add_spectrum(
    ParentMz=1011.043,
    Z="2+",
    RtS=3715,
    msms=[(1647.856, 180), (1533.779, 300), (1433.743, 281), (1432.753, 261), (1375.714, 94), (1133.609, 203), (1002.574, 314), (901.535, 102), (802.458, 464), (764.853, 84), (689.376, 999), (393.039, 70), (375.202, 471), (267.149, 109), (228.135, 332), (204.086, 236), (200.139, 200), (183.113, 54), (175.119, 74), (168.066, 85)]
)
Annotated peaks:
- 175.119: y1
- 689.376: y7
- 802.458: y8
- 901.535: y9
- 1002.574: y10
- 1133.609: y11
- 1375.714: y13
- 1432.753: y14
- 1533.779: y15
- 228.135: b2
- 375.202: b3
- 200.139: a2
Sequence: NLFLTGNQMTVLPAGAFAR - confident, 99%
Bonds covered: 11 of 18
Species: Mus musculus
Precursor neutral mass: 2020.071 Da
Stretches of unproven order: N1-L2, N7-Q8, P13-A18

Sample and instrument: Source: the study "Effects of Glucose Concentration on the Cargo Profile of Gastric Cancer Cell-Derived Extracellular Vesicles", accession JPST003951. The sample was obtained from Mus musculus. EVs isolated from conditioned media of GAN-KP cells; proteins analysed by LC-MS/MS on a Q Exactive and searched against SwissProt Mus musculus. Recorded for this sample: strain: GAN-KP gastric cancer cells; material: extracellular vesicles from conditioned medium. The peptides result from digestion with trypsin. Instrument used: Q Exactive.